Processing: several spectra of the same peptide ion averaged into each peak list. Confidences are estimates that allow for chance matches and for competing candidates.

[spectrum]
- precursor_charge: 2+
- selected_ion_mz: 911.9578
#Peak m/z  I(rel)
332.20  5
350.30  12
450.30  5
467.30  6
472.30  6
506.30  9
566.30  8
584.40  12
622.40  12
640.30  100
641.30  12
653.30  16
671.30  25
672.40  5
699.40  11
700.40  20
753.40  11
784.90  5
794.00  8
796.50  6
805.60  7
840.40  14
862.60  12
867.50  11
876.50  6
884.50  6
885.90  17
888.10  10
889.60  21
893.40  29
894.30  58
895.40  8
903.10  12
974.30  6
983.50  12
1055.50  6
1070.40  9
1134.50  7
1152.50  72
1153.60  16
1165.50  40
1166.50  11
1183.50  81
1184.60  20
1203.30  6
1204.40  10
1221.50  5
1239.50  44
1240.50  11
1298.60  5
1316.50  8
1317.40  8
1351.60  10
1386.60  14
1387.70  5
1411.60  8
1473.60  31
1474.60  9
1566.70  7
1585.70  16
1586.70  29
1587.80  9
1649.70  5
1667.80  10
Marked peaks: y6 = 640.30, b11 = 1183.50, y11 = 1152.50, y12 = 1239.50, b11-H2O = 1165.50, y14 = 1473.60, y15 = 1586.70, b6 = 671.30, b11 isotope = 1184.60, b6-H2O = 653.30, y11 isotope = 1153.60, y13 = 1386.60, y8 = 840.40, parent-H2O++ = 903.10, b5 = 584.40, y6 isotope = 641.30, b3 = 350.30, b9 = 983.50, y16++ = 862.60, y12 isotope = 1240.50, y7 = 753.40, b13 = 1351.60, b16 = 1667.80, y14 isotope = 1474.60, b10 = 1070.40, y15 isotope = 1587.80, y15++ = 794.00, b5-H2O = 566.30, b15 = 1566.70, y11-H2O = 1134.50, y4 = 472.30, y10 = 1055.50, y12-H2O = 1221.50, y13 isotope = 1387.70, b6 isotope = 672.40, b3-H2O = 332.20, b16-H2O = 1649.70, y15-H2O++ = 784.90
Potential peptides:
  VHLSFSPSQSLPASQTH | 0.99
Molecular formula: C80H123N23O26 | Monoisotopic mass: 1821.9010 Da | Bond coverage: 13 of 16

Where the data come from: organism=Rattus norvegicus. Dissociation method: CID. The fragment scans are low resolution (about ±0.5 m/z).